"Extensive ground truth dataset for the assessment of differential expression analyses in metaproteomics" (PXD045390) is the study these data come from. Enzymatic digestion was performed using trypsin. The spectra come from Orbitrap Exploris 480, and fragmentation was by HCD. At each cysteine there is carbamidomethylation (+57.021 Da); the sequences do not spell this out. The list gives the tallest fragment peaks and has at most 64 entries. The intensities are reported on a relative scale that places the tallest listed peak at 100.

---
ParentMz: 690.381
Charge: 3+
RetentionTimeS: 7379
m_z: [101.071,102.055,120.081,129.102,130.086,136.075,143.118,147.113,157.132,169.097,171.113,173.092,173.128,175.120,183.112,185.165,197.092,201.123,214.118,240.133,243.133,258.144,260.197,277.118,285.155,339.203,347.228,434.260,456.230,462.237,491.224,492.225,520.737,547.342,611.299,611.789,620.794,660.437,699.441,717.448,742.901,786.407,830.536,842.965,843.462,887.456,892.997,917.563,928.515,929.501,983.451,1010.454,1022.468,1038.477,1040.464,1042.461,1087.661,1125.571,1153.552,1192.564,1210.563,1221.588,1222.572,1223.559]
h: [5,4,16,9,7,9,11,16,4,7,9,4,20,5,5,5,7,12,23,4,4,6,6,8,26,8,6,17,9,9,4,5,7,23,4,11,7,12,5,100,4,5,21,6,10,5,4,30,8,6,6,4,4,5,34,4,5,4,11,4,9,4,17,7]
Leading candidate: VDAVLSPYDGLSIGIISSLK plus a sodium ion in place of a proton (+21.982 Da), site not determined
ID confidence: 90%
Fragment annotation: y_1 at 147.11, y_2 at 260.20, y_3 at 347.23, y_4 at 434.26, y_5 at 547.34, y_6 at 660.44, y_7 at 717.45, y_8 at 830.54, y_9 at 917.56, y_11 at 1087.66, y_14²⁺ at 742.90, y_15²⁺ at 786.41, y_16²⁺ at 842.97, y_1-H2O at 129.10, y_1-NH3 at 130.09, y_7-H2O at 699.44, b_2-H2O at 197.09, b_12-H2O at 1221.59, a_3 at 258.14, AV-CO internal at 143.12, AV internal at 171.11, LS-CO internal at 173.13, LS-H2O internal at 183.11, LS internal at 201.12, Imm-Y at 136.08, y_16²⁺ isotope at 843.46